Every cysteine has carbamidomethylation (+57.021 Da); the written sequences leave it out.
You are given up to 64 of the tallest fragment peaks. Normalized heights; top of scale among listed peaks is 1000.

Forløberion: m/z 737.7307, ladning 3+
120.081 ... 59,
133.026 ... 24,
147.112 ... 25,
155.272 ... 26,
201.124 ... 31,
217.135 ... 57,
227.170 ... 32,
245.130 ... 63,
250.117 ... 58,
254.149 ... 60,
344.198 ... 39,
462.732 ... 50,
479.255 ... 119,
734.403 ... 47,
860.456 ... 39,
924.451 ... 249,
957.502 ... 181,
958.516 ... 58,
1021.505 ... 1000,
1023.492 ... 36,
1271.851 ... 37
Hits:
* LSAIYSLVPFVPPSLDM[Oxidation]AFK - 60%
Fragment annotation:
immonium F 120.081
y1 147.112
b2 201.124
int PF-CO 217.135
int PF 245.130
b3-H2O 254.149
int VPF 344.198
y8++ 462.732
y8-CH4SO 860.456
y8 924.451
y9-CH4SO 957.502
y9 1021.505

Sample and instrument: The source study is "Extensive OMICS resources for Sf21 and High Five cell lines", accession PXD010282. Species in the dataset: Spodoptera frugiperda and Trichoplusia ni. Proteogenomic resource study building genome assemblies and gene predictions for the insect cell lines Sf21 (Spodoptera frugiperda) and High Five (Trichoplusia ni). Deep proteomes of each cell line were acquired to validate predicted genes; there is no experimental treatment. Experimental condition: strain: High Five; material: cells; extract: tryptic peptides, high pH reversed-phase prefractionated; method: MaxQuant Andromeda peak list, HCD FTMS. Proteins were cut into peptides with trypsin. Fragments with a clear isotope pattern were recalculated as singly charged ions.